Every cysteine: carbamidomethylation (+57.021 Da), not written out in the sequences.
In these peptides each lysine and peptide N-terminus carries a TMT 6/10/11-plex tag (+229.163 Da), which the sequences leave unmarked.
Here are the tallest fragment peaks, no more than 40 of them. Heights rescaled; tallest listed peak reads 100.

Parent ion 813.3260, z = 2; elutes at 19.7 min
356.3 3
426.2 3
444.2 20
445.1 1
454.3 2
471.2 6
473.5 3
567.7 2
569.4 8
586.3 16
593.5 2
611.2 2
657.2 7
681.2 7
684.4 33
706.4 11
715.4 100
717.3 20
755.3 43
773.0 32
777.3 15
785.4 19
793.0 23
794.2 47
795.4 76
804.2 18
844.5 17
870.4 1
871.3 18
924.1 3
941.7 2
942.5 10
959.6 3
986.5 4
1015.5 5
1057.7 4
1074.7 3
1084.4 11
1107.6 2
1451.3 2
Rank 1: GS(ph)DDAPYS(ph)PTAR 0.99
Modifications: phosphorylation on S2 and phosphorylation on S8; Chemical formula: C59[13C]4H99N16[15N]O29P2; Precursor mass error: +0.0 ppm; Precursor neutral mass: 1624.637 Da
Peak assignments: 356.3 -> b2-H3PO4, 444.2 -> y4, 445.1 -> y4 iso1, 454.3 -> b2, 471.2 -> b3-H3PO4, 569.4 -> b3, 586.3 -> b4-H3PO4, 593.5 -> y5-H2O, 611.2 -> y5, 657.2 -> b5-H3PO4, 684.4 -> b4, 755.3 -> b5, 804.2 -> precursor-H2O²⁺, 844.5 -> y8-H3PO4, 871.3 -> y7, 942.5 -> y8, 959.6 -> y9-H3PO4, 1015.5 -> b7, 1057.7 -> y9, 1074.7 -> y10-H3PO4, 1084.4 -> b8-H3PO4

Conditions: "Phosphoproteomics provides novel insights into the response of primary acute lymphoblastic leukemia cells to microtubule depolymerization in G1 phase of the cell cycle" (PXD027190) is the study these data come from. Derived from Homo sapiens. The sample: strain: ALL-5 primary acute lymphoblastic leukemia cells; material: cells (G1 phase, elutriated); health: acute lymphoblastic leukemia; medium: Iscove's Modified Dulbecco's Medium with supplements; extract: phosphopeptide enriched (TiO2 and Fe-NTA). The proteins had been digested by trypsin. The peptides were measured on Orbitrap Fusion Lumos. Fragment m/z values are accurate only to about 0.5.